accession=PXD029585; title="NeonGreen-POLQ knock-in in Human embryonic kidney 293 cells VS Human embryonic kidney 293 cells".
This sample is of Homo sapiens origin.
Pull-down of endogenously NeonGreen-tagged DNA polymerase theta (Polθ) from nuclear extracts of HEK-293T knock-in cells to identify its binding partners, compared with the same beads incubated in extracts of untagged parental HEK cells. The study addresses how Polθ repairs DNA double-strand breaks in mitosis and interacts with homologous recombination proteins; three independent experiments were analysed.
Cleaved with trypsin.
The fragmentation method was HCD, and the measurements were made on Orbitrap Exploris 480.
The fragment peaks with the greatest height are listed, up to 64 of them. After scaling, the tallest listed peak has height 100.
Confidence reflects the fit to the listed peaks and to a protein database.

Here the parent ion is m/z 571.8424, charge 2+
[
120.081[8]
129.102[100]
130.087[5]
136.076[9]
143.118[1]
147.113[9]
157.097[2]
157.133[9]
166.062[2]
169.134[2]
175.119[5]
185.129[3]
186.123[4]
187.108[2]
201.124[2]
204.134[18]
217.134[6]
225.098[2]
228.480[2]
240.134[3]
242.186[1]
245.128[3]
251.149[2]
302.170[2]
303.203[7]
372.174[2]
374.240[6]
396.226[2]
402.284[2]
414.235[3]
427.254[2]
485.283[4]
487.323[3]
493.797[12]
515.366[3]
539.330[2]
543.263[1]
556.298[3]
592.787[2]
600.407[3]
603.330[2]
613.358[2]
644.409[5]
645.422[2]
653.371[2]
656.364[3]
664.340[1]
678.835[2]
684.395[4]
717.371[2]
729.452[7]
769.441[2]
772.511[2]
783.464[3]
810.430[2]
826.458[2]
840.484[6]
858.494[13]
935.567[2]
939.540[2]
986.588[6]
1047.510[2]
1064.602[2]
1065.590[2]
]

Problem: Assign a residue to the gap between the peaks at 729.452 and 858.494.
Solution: Peak-to-peak difference 129.042; matches glutamate (E), residue mass 129.043.

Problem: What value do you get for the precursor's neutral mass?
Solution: Applying (m/z − 1.00728) × 2 yields 1141.670 Da.

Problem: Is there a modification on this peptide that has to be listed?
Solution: Nope.

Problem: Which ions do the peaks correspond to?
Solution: a2+ 129.102, y1-NH3+ 130.087, y1+ 147.113, b2+ 157.097, internal LA-CO 157.133, internal LA 185.129, y2-H2O+ 186.123, y2-NH3+ 187.108, y2+ 204.134, y3+ 303.203, internal EEL 372.174, y4+ 374.240, b4-H2O+ 396.226, b4+ 414.235, internal ELLA 427.254, y9-NH3++ 485.283, y5+ 487.323, y9++ 493.797, y6+ 600.407, b6+ 656.364, y7+ 729.452, b7+ 769.441, b8+ 840.484, y8+ 858.494, y9+ 986.588

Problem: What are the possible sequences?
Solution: GVKEELLAVGK
P(correct): 99%
Not ruled out: none in contention